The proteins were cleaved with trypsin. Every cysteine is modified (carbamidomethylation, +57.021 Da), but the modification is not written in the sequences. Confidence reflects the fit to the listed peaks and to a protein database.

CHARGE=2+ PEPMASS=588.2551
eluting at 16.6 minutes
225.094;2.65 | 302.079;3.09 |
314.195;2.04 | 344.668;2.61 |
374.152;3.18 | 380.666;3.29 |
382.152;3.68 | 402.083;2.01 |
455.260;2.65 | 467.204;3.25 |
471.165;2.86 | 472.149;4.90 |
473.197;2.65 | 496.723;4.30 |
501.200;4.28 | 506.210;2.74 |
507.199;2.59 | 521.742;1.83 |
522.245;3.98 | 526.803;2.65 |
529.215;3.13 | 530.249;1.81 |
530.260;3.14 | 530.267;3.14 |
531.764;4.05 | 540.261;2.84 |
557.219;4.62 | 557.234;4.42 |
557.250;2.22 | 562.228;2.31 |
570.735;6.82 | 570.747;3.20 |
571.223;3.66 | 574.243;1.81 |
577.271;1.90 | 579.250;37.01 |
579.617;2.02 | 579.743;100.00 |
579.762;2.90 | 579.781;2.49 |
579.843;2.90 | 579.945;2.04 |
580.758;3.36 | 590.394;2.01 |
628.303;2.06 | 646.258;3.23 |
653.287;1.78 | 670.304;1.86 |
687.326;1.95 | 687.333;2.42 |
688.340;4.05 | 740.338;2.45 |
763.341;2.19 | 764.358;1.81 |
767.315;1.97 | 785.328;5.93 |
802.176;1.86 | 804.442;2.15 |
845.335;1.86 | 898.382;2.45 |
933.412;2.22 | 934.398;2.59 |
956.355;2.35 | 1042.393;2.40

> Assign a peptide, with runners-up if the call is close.
QNMDIY[Phospho]RR
Confidence in the match: 99%

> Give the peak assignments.
225.094: b2-H2O
314.195: y2-NH3
374.152: b3
467.204: y6 2+
471.165: b4-H2O
472.149: b4-NH3
501.200: b7 2+
557.219: y3-NH3
574.243: y3
579.250: precursor-H2O 2+
579.743: precursor-NH3 2+
670.304: y4-NH3
687.333: y4
785.328: y5-NH3
933.412: y6

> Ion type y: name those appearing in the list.
y3, y4 and y6.